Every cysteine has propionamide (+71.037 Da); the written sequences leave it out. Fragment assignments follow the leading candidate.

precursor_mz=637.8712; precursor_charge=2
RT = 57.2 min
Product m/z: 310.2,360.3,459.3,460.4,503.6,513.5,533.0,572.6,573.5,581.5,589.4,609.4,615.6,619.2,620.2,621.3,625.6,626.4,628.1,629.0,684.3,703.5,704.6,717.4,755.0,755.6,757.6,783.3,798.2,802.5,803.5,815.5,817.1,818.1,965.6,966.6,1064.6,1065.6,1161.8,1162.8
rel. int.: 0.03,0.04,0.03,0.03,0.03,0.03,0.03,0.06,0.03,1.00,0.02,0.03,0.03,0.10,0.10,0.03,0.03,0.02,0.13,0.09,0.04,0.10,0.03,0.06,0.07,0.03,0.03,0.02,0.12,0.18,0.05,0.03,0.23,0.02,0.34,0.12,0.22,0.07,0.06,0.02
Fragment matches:
y4: 460.4
y5 +E: 589.4
y6 +N: 703.5
y7 +V: 802.5
y8 +Y: 965.6
y9 +V: 1064.6
y9(2+): 533.0
y10 +P: 1161.8
y10(2+): 581.5
b3 +IPV: 310.2
b7: 815.5
y6 13C: 704.6
y7 13C: 803.5
y8 13C: 966.6
y9 13C: 1065.6
y10 13C: 1162.8
Best hit: IPVYVNELLSK (99%)
Modifications: none
Calculated monoisotopic mass: 1273.7282 Da
Precursor mass error: -0.3 ppm
Intensity explained: 63%
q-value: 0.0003

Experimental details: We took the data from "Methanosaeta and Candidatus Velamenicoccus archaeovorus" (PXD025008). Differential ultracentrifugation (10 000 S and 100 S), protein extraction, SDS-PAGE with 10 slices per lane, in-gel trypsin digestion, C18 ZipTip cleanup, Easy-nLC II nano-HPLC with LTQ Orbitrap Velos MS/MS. Recorded for this sample: run type: fraction series; organism: Methanosaeta and Candidatus Velamenicoccus archaeovorus (enrichment culture); material: cells; medium: methanogenic medium with limonene as carbon source; extract: 10 000 S pellet (10kS cells); fraction: gel slice 10. Digestion enzyme: trypsin. Tandem mass spectra were obtained on LTQ Orbitrap Velos by means of CID fragmentation. MS2 resolution: low (0.5 m/z tolerance).